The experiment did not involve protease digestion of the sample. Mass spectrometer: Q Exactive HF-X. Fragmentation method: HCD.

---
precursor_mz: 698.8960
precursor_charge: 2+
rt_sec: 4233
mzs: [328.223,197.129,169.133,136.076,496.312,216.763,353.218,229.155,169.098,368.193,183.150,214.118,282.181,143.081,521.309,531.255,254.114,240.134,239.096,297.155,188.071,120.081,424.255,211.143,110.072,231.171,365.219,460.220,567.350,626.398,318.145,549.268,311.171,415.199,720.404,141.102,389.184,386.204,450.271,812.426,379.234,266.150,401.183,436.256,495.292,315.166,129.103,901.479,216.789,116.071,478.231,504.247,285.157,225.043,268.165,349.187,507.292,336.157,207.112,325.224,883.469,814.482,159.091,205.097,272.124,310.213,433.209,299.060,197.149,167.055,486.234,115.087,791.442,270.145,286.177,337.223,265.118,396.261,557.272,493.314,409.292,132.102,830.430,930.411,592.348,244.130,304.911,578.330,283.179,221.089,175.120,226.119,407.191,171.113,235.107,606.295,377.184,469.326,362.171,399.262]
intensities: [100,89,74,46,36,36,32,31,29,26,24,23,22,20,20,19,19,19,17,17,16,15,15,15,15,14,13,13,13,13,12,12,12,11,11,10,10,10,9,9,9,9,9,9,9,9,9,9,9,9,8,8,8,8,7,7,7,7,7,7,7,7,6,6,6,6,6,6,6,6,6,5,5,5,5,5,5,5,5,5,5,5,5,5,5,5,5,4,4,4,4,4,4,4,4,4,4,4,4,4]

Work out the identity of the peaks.
328.22 (y3) | 136.08 (immonium Y) | 496.31 (y5) | 353.22 (internal-APIA) | 214.12 (b3) | 282.18 (internal-API) | 143.08 (b2) | 521.31 (internal-PIAAPA) | 531.26 (b6-H2O) | 240.13 (internal-AAP) | 231.17 (y2) | 365.22 (internal-PAPV) | 460.22 (b5-H2O) | 567.35 (y6) | 318.15 (internal-AYT-H2O) | 549.27 (b6) | 311.17 (internal-AAPA) | 450.27 (internal-PIAAP) | 812.43 (b9-H2O) | 266.15 (internal-PAP) | 901.48 (b10) | 478.23 (b5) | 268.17 (internal-APV) | 349.19 (a4) | 336.16 (internal-AYT) | 883.47 (b10-H2O) | 310.21 (y3-H2O) | 433.21 (internal-YTAP) | 115.09 (a2) | 270.15 (internal-TAP) | 132.10 (y1) | 830.43 (b9) | 407.19 (internal-AAYT) | 377.18 (b4) | 399.26 (y4)

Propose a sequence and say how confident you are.
1) AAAYTAPIAAPAPVL [99%]

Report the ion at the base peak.
m/z 328.223 is labelled y3, which refers to the last 3 residues (PVL), charge 1+.

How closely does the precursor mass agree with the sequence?
Theoretical m/z 698.8954; mass error +0.9 ppm.

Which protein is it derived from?
Cuticle protein 16.5 (HERILL_LOCUS5705, A0A7R8UL81), residues 113 to 127 (other genes whose proteins hold it: 2).

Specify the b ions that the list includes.
b2, b3, b4, b5, b6, b9 and b10.